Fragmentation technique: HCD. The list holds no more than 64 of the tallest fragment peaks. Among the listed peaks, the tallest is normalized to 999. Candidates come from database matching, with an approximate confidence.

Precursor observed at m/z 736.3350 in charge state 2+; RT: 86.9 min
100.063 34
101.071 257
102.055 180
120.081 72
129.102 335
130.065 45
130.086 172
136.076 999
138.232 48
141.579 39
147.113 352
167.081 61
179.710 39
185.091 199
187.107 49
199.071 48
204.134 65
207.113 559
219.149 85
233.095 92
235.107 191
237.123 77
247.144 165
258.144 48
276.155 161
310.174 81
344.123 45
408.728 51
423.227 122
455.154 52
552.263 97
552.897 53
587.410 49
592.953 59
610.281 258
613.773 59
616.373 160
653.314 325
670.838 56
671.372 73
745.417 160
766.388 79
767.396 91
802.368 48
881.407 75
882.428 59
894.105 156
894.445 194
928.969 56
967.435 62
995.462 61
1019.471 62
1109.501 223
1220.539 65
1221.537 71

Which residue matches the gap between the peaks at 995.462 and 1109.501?
They sit 114.039 apart, and that matches asparagine (N) (residue mass 114.043).

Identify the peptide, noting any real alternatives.
AYQNNDITEFEK (good)

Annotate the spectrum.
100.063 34 unknown
101.071 257 imm Q
102.055 180 imm E
120.081 72 imm F
129.102 335 y1-18
130.065 45 unknown
130.086 172 y1-17
136.076 999 imm Y
138.232 48 unknown
141.579 39 unknown
147.113 352 y1
167.081 61 unknown
179.710 39 unknown
185.091 199 unknown
187.107 49 unknown
199.071 48 unknown
204.134 65 unknown
207.113 559 a2
219.149 85 unknown
233.095 92 unknown
235.107 191 b2
237.123 77 unknown
247.144 165 unknown
258.144 48 y2-18
276.155 161 y2
310.174 81 unknown
344.123 45 unknown
408.728 51 unknown
423.227 122 y3
455.154 52 unknown
552.263 97 y4
552.897 53 unknown
587.410 49 unknown
592.953 59 unknown
610.281 258 y10-18^2
613.773 59 unknown
616.373 160 unknown
653.314 325 y5
670.838 56 unknown
671.372 73 unknown
745.417 160 unknown
766.388 79 y6
767.396 91 unknown
802.368 48 unknown
881.407 75 unknown
882.428 59 unknown
894.105 156 unknown
894.445 194 unknown
928.969 56 unknown
967.435 62 unknown
995.462 61 y8
1019.471 62 unknown
1109.501 223 y9
1220.539 65 y10-17
1221.537 71 y10-17+i

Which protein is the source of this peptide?
COP9 signalosome complex subunit 2 (COPS2, P61201), residues 317 to 328.

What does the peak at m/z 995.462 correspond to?
Assignment for m/z 995.462: y8, i.e. the last 8 residues (NDITEFEK), charge 1+.

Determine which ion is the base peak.
You are looking at imm Y at m/z 136.076, which corresponds to the immonium ion of tyrosine.

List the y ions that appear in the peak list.
y1, y2, y3, y4, y5, y6, y8 and y9.